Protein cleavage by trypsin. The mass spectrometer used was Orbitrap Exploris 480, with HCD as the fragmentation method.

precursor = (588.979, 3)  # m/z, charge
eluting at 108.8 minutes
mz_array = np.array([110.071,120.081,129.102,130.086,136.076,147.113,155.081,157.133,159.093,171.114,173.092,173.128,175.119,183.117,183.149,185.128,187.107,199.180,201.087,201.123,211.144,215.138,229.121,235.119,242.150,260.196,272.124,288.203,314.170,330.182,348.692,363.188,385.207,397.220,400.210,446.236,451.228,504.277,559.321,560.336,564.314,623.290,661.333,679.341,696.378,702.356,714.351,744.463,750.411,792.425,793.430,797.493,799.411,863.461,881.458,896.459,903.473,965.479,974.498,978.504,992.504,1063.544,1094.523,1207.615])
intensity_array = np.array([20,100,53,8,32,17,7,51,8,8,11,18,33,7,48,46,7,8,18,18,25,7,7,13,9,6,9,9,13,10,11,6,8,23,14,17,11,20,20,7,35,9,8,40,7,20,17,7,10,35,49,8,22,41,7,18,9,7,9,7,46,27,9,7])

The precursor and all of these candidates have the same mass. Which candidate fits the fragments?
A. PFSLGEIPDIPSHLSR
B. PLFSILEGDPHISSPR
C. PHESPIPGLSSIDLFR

B. Matches (b and y ions) = 3 for A, 11 for B and 5 for C.

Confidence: 0.99
What each peak is:
imm. H	110.07
imm. F	120.08
y1	175.12
a2	183.15
b2	211.14
int(SSP)	272.12
y6++	348.69
int(ISSP)	385.21
y7++	397.22
y4	446.24
y5	559.32
y6	696.38
y7	793.43
y9	965.48
y10	1094.52
y11	1207.62